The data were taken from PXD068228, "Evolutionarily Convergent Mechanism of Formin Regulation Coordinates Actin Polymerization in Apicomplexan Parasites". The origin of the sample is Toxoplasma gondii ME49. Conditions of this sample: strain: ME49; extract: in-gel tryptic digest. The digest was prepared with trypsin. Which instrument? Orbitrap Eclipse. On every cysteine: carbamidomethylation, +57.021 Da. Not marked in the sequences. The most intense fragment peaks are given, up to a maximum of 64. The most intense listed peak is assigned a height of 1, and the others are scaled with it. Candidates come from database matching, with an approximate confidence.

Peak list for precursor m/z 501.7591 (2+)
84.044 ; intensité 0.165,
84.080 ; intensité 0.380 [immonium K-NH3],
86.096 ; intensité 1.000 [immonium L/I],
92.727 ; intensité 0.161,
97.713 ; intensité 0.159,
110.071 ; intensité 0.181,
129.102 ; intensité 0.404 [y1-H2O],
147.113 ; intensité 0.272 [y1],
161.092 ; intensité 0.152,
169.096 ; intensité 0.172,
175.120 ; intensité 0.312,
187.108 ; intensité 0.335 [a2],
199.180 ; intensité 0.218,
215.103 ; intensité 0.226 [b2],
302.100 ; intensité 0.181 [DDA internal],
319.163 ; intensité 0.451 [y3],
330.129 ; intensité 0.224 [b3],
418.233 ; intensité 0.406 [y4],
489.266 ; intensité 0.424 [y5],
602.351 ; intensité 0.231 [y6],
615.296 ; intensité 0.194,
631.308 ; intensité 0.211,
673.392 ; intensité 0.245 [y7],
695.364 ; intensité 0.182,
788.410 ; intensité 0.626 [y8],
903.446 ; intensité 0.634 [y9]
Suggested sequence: VDDALAVGDK [0.99]
PTMs: none
Precursor error: +0.7 ppm
Share of listed intensity explained: 74%
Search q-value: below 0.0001
Protein match: S1 RNA binding domain-containing protein (TGME49_211670, A0A125YJ44)
Organism: Toxoplasma gondii
Stretches of unproven order: G8-D9